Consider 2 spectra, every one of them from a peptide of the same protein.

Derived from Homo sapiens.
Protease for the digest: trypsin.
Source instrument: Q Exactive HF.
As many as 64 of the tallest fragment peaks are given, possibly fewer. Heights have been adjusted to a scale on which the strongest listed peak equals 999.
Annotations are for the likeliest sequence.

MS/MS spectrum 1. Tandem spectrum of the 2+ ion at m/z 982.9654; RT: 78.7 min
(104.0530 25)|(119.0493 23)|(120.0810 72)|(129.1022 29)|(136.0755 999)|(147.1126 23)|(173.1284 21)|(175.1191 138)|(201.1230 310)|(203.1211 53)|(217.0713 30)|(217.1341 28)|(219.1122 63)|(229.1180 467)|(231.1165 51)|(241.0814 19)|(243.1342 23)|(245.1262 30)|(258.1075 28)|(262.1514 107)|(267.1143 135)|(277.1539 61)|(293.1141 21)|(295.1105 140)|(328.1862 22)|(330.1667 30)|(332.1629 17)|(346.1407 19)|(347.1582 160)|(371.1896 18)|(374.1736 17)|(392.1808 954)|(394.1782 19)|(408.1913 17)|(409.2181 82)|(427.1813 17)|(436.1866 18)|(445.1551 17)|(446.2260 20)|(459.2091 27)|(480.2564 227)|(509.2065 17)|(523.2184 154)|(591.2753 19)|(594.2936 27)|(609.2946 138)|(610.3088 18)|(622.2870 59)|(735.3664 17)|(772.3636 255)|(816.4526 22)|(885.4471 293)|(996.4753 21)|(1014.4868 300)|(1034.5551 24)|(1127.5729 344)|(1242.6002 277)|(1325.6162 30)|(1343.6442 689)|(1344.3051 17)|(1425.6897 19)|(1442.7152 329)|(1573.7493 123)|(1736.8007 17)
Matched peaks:
104.0530: M immonium
120.0810: F immonium
136.0755: Y immonium
175.1191: y1
201.1230: a2
203.1211: internal MV-CO
219.1122: internal AF
229.1180: b2
231.1165: internal MV
243.1342: internal LE
245.1262: y2-NH3
262.1514: y2
267.1143: internal YM-CO
277.1539: internal LY
293.1141: internal YE
295.1105: internal YM
330.1667: internal TDL
332.1629: internal MVT
374.1736: b3-H2O
392.1808: b3
394.1782: internal YMV
408.1913: internal LYM
409.2181: y3
459.2091: internal TDLE
480.2564: y4
523.2184: b4
594.2936: a5
609.2946: y5
622.2870: b5
772.3636: y6
885.4471: y7
996.4753: y8-H2O
1014.4868: y8
1127.5729: y9
1242.6002: y10
1343.6442: y11
1425.6897: y12-NH3
1442.7152: y12
1573.7493: y13
1736.8007: y14
Top hit: DLYMVTDLELYEAFSR
Est. probability: 99%

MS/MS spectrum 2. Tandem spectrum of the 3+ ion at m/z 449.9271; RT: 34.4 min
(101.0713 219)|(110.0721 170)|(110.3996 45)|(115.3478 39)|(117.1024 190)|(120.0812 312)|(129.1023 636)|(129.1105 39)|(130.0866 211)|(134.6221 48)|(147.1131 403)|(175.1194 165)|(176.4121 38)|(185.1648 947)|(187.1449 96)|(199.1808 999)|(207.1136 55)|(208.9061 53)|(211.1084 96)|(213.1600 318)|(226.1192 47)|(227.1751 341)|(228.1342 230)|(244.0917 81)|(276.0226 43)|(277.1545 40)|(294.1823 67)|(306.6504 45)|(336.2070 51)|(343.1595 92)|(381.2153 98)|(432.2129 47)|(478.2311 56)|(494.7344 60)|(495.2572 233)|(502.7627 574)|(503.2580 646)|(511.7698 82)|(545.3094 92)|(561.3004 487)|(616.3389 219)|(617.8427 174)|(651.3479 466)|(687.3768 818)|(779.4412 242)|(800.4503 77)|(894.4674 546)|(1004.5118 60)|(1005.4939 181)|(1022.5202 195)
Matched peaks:
101.0713: Q immonium
120.0812: F immonium
129.1023: y1-H2O
130.0866: y1-NH3
147.1131: y1
185.1648: internal LV-CO
199.1808: a2
213.1600: internal LV
227.1751: b2
228.1342: internal VQ
244.0917: internal QD
277.1545: y2-NH3
294.1823: y2
343.1595: internal VQD
381.2153: y3
478.2311: y4-NH3
495.2572: y4
502.7627: y9-H2O++
503.2580: y9-NH3++
511.7698: y9++
561.3004: y10++
617.8427: y11++
651.3479: y6
779.4412: y7
894.4674: y8
1004.5118: y9-H2O
1005.4939: y9-NH3
1022.5202: y9
Top hit: ILVQDKGVNSFK
Est. probability: 99%

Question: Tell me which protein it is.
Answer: Dihydropyrimidinase (DPYS, Q14117).

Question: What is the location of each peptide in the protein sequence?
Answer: ILVQDKGVNSFK (148-159), DLYMVTDLELYEAFSR (166-181).

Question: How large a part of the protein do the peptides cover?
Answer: They account for 28 of the protein's 519 residues (5%).